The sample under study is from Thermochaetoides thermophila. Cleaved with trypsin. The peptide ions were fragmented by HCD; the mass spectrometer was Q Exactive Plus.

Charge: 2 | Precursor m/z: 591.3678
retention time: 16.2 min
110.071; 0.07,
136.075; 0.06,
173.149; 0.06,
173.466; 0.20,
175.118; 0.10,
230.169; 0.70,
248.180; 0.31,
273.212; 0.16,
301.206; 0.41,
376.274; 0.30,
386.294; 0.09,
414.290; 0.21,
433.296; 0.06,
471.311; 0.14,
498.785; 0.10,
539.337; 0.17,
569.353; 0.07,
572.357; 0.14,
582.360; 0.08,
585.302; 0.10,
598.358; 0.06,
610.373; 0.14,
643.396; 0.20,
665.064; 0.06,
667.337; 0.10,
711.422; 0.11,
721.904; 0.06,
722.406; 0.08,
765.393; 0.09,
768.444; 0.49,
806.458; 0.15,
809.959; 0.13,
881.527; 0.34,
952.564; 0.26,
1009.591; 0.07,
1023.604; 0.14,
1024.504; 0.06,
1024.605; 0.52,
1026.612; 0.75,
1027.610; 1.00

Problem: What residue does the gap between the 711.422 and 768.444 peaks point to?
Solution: The gap equals 57.022 and corresponds to glycine (G), which has a residue mass of 57.021.

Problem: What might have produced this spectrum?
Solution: [+229.1629]-ALGTAYK[+229.1629] [0.99]

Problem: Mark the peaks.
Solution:
| m/z | ion |
|---|---|
| 376.274 | y1 |
| 539.337 | y2 |
| 610.373 | y3 |
| 711.422 | y4 |
| 768.444 | y5 |
| 881.527 | y6 |
| 301.206 | b1 |
| 414.290 | b2 |
| 471.311 | b3 |
| 572.357 | b4 |
| 643.396 | b5 |
| 806.458 | b6 |
| 273.212 | a1 |
| 386.294 | a2 |
| 582.360 | precursor-H2O²⁺ |
| 136.075 | Y immonium |
| 230.169 | cleaved tag |

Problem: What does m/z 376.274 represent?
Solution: m/z: 376.274 | Ion: y1 | Description: the last residue (K), charge 1+

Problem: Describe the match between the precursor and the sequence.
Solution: That is an error of -0.9 ppm, since the calculated m/z is 591.3684.

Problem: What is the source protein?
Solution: 40S ribosomal protein s23-like protein (CTHT_0005070, G0RY17, Chaetomium thermophilum), residues 33 to 39.